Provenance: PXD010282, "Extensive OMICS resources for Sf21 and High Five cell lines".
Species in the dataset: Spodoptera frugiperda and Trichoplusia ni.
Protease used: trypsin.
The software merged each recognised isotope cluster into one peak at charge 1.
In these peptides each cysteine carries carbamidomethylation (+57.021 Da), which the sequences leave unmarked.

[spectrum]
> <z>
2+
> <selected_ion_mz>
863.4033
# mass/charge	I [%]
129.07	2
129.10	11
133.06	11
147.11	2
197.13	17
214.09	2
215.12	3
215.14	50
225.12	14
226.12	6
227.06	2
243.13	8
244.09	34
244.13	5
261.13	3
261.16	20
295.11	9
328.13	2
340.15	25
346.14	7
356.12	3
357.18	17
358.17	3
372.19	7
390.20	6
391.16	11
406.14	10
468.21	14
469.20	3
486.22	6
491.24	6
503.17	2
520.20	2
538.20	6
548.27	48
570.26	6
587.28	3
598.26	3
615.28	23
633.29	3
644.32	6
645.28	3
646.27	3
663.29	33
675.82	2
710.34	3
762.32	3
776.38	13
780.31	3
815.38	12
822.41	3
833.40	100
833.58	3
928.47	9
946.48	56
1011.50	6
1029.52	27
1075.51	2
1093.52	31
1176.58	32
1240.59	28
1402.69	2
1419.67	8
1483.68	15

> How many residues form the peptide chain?
Length: 15 residues.

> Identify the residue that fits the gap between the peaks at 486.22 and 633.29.
The difference is 147.07, which corresponds to phenylalanine (F), residue mass 147.07.

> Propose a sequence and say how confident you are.
EIDQFM(ox)LGLDGTENK, 99%

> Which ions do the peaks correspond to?
833.40: y8
946.48: y9
215.14: a2
548.27: y5
244.09: int. DQ
663.29: y6
1176.58: y11-CH4SO
1093.52: y10
1240.59: y11
1029.52: y10-CH4SO
340.15: b3-H2O
615.28: b5-H2O
261.16: y2
357.18: int. IDQ
1483.68: y13
468.21: b4-H2O
225.12: b2-H2O
776.38: y7
815.38: y8-H2O
391.16: int. DQF
129.10: y1-H2O
928.47: y9-H2O
295.11: int. FM(ox)
1419.67: y13-CH4SO
243.13: b2
372.19: y3-H2O
390.20: y3
538.20: int. DQFM(ox)
486.22: b4
491.24: y4
244.13: y2-NH3
633.29: b5
762.32: b6-H2O
358.17: b3
261.13: int. M(ox)L
646.27: y6-NH3
780.31: b6
645.28: y6-H2O
147.11: y1
1075.51: y10-H2O
675.82: y12-H2O^2+